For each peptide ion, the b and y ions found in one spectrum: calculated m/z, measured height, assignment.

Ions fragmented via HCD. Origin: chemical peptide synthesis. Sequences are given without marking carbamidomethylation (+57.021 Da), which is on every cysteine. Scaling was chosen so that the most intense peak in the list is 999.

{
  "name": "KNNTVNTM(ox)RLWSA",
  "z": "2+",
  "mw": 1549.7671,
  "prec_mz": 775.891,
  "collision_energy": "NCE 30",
  "mz": [177.087,243.145,357.188,363.166,458.236,538.269,557.304,594.811,632.352,671.347,687.851,731.367,772.395,779.387,880.435,994.477,1093.546,1194.594,1308.636,1422.679],
  "height": [252,494,298,225,231,267,360,442,388,170,679,449,113,153,354,999,505,324,310,293],
  "label": ["y2","b2","b3","y3","b4","b9++","b5","b10++","y5","b6","b11++","b12++","b7","y6","y7","y8","y9","y10","y11","y12"]
}

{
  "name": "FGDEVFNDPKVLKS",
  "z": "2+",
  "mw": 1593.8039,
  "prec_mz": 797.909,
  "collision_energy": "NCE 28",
  "mz": [205.097,234.145,320.124,347.229,446.297,449.167,524.295,548.235,573.830,624.798,638.351,671.445,681.340,695.304,695.864,724.375,745.388,786.472,809.346,900.515,924.373,1021.426,1047.583,1146.652,1149.521,1248.589,1275.694,1361.674,1390.721,1447.743],
  "height": [77,422,424,213,103,524,35,345,35,24,92,999,16,87,92,100,116,115,32,264,296,5,659,175,30,135,30,180,16,22],
  "label": ["b2","y2","b3","y3","y4","b4","y9++","b5","y10++","b11++","y11++","y6","b12++","b6","y12++","y13++","b13++","y7","b7","y8","b8","b9","y9","y10","b10","b11","y11","b12","y12","y13"]
}

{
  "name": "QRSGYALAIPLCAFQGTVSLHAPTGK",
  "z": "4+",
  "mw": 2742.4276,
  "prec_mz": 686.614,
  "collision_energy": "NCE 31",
  "mz": [147.113,204.134,305.182,305.669,332.164,388.706,402.235,405.727,424.225,455.261,473.272,480.767,505.785,525.265,529.293,534.296,592.284,595.310,598.325,610.331,633.005,663.321,671.859,707.378,723.415,776.405,787.393,810.447,843.935,847.441,847.442,892.462,909.515,949.004,960.526,984.522,1010.563,1067.584,1195.643,1342.711,1413.749,1573.779],
  "height": [46,45,27,32,72,315,416,25,372,23,190,25,8,21,23,36,30,684,27,147,47,298,63,80,42,240,267,127,83,999,999,864,56,39,398,11,32,123,52,65,39,15],
  "label": ["y1","y2","y3","y6++","b6++","b7++","y4","y8++","b8++","y9++","y5","b9++","y10++","y15+++","b10++","y11++","b5","y17+++","y12++","y6","y18+++","b6","y13++","y14++","y7","b7","y15++","y8","y16++","b24+++","b8","y17++","y9","y18++","b9","y19++","y10","y11","y12","y13","y14","y15"]
}

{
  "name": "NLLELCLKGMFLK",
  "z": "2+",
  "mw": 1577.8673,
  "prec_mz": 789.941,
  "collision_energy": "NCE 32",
  "mz": [147.113,228.134,260.197,341.218,470.261,595.327,676.377,723.422,743.376,996.537,1109.621,1238.664,1351.748],
  "height": [453,999,366,518,321,394,341,271,289,463,460,697,583],
  "label": ["y1","b2","y2","b3","b4","y5","y11++","y6","b6","y8","y9","y10","y11"]
}

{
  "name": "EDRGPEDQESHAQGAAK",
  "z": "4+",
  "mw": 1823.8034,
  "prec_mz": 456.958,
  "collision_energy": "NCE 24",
  "mz": [147.113,218.150,245.077,273.156,278.130,289.187,300.151,341.685,342.651,342.837,346.208,381.179,385.201,400.164,401.178,449.723,458.199,464.194,474.267,475.552,513.752,527.585,528.715,545.304,555.252,560.240,565.928,571.265,635.787,682.363,684.295,768.819,799.322,804.338,898.438,927.380],
  "height": [58,39,11,8,19,10,8,86,29,62,73,102,387,15,8,536,44,21,34,9,306,69,12,107,25,29,124,999,205,37,47,22,35,11,17,9],
  "label": ["y1","y2","b2","y6++","b5++","y3","y9+++","y7++","b6++","y10+++","y4","y11+++","y8++","b7++","b3","y9++","b4","b8++","y5","y14+++","y10++","y15+++","b9++","y6","b5","b16+++","y16+++","y11++","y12++","y7","b6","b14++","b7","b15++","y9","b8"]
}

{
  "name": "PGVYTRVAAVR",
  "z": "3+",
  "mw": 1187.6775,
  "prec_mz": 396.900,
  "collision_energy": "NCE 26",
  "mz": [155.081,175.119,254.150,336.219,337.685,345.224,386.743,416.262,417.213,422.737,458.256,468.275,515.330,517.809,546.320],
  "height": [70,43,22,4,10,9,26,16,9,6,7,182,15,194,999],
  "label": ["b2","y1","b3","y6++","b6++","y3","y7++","y4","b4","b8++","b9++","y8++","y5","y9++","y10++"]
}

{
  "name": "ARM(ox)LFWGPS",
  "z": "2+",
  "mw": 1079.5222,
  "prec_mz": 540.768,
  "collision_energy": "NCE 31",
  "mz": [106.050,203.103,228.146,260.124,375.181,411.210,439.721,446.203,488.265,593.272,635.333,821.413,878.434],
  "height": [4,999,20,330,22,6,59,61,95,9,254,298,538],
  "label": ["y1","y2","b2","y3","b3","b6++","b7++","y4","b4","y5","b5","b6","b7"]
}